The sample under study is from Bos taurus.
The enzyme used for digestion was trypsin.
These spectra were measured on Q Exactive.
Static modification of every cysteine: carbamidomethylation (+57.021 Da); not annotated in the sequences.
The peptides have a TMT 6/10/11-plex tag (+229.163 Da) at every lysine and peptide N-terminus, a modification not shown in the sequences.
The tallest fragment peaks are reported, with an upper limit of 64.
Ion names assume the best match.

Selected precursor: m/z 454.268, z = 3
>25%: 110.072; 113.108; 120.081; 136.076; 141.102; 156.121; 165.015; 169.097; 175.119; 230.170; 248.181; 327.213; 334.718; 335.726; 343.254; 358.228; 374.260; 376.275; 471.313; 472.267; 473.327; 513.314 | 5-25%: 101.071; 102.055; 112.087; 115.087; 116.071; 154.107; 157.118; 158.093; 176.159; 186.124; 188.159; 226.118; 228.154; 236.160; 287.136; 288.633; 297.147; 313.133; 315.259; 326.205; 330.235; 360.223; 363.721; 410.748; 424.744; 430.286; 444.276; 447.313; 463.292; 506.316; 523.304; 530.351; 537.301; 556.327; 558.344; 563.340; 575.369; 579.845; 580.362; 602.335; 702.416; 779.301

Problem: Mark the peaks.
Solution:
m/z 101.071: imm(Q)
m/z 102.055: imm(E)
m/z 112.087: imm(R-NH3)
m/z 136.076: imm(Y)
m/z 158.093: y1-NH3
m/z 175.119: y1
m/z 230.170: whole tag
m/z 315.259: a1
m/z 343.254: b1
m/z 360.223: b4(2+)
m/z 424.744: b5(2+)
m/z 506.316: b2
m/z 513.314: y4
m/z 537.301: b7(2+)
m/z 563.340: b3
m/z 702.416: b4-NH3

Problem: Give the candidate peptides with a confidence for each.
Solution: LYGREPQLR
Probability correct: 99%
Runners-up: none close

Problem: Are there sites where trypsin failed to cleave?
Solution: The number of missed sites is 1: after R4.

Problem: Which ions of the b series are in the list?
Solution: b1, b2, b3, b4, b5 and b7.